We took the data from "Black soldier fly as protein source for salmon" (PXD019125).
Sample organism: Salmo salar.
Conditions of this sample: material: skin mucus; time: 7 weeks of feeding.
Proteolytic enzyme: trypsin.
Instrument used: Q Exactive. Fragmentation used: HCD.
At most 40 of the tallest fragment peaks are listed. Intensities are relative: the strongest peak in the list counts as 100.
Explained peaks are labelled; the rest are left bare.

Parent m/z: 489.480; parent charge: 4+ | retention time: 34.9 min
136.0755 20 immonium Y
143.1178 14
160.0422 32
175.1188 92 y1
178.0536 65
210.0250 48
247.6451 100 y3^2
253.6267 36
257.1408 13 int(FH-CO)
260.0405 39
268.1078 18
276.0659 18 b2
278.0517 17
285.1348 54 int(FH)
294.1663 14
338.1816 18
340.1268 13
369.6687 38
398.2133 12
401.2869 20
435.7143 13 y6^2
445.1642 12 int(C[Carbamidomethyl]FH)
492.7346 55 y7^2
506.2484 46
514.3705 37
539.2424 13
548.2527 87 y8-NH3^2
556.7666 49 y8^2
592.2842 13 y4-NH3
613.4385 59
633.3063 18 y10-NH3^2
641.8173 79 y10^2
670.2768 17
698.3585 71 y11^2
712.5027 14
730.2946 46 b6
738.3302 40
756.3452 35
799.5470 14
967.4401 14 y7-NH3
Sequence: DC[Carbamidomethyl]FHLGIQNNFDYRR
P(correct): 99%
PTMs: carbamidomethylation on C2; Matched intensity: 53%; Bond coverage: 9 of 14; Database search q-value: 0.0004; Order not fixed by the main ion series: D1-C2, F3-H4, N10-D12, Y13-R14